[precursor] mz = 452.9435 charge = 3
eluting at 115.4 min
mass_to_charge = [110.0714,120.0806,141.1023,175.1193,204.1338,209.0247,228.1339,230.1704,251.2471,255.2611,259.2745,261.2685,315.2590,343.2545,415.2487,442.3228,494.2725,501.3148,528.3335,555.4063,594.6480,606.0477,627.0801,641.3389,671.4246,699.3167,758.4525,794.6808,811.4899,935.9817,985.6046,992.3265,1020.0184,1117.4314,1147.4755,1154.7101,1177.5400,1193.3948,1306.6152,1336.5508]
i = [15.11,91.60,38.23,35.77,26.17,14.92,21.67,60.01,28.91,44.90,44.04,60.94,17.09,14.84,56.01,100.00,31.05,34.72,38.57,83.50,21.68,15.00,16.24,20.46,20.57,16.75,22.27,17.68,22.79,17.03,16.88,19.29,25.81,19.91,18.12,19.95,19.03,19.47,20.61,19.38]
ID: [+229.1629]-ANLASGINIVR [secure, 99%]
PTMs: a TMT 6/10/11-plex tag on the N-terminus; Formula: C56[13C]4H106N17[15N]O17; Monoisotopic mass: 1355.8088 Da; Precursor error: -0.1 ppm; Intensity explained: 21%; Bond coverage: 6 of 10; Protein's organism: Mytilus galloprovincialis; Neutral mass: 1355.809 Da; Stretches of unproven order: A1-N2, G6-I7, N8-V10
Peak labels:
175.1193: y1
230.1704: cleaved tag
415.2487: b2
501.3148: y4
528.3335: b3
671.4246: y6
758.4525: y7

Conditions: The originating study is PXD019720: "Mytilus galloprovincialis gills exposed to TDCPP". In terms of species, the sample is from Mytilus galloprovincialis. Gill proteins extracted in urea/thiourea/CHAPS, pooled (4 gills), acetone-precipitated, reduced, alkylated, trypsin-digested, TMT6plex-labelled, high-pH reversed-phase fractionated (8 fractions); nanoLC-MS/MS on an LTQ Orbitrap Elite. Sample conditions: run type: fraction series; material: gills; mixed conditions: control, solvent control (acetone) and TDCPP 10 µg/L at 7 and 28 days; extract: high pH reversed-phase peptide fraction; fraction: fraction 7. The enzyme used for digestion was trypsin. Analysis was carried out on LTQ Orbitrap Elite.